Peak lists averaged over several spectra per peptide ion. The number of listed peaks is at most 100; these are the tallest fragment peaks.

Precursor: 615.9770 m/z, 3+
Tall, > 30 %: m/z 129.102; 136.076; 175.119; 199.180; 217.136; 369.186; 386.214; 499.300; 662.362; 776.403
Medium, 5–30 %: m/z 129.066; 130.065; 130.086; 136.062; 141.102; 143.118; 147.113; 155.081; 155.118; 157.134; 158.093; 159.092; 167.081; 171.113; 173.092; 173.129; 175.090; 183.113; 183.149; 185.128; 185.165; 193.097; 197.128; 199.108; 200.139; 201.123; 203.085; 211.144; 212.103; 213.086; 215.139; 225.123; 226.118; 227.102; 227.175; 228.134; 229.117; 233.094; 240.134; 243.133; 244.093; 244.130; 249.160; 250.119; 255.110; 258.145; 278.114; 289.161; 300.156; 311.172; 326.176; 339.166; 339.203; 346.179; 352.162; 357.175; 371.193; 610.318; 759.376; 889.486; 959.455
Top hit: E[-18.0106]KVEAAM[+15.9949]AELNYIPNR (99%)
Chemical formula: C80H128N22O26S
Monoisotopic mass: 1844.9091 Da
Explained intensity: 39%
Source protein: Lactose operon repressor (lacI, P03023)
Protein's organism: Escherichia coli
Order not fixed by the main ion series: E1-K2, E4-A6, M7-E9
Assignments: 175.119 [y1]; 289.161 [y2]; 386.214 [y3]; 499.300 [y4]; 662.362 [y5]; 776.403 [y6]; 889.486 [y7]; 240.134 [b2]; 339.203 [b3]; 610.318 [b6]; 158.093 [y1-NH3]; 369.186 [y3-NH3]; 759.376 [y6-NH3]; 300.156 [int. VEA]; 339.166 [int. ELN-H2O]; 357.175 [int. ELN]; 371.193 [int. VEAA]; 136.076 [Imm-Y]

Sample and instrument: In terms of species, the sample is from Escherichia coli. The experiment used HCD for fragmentation.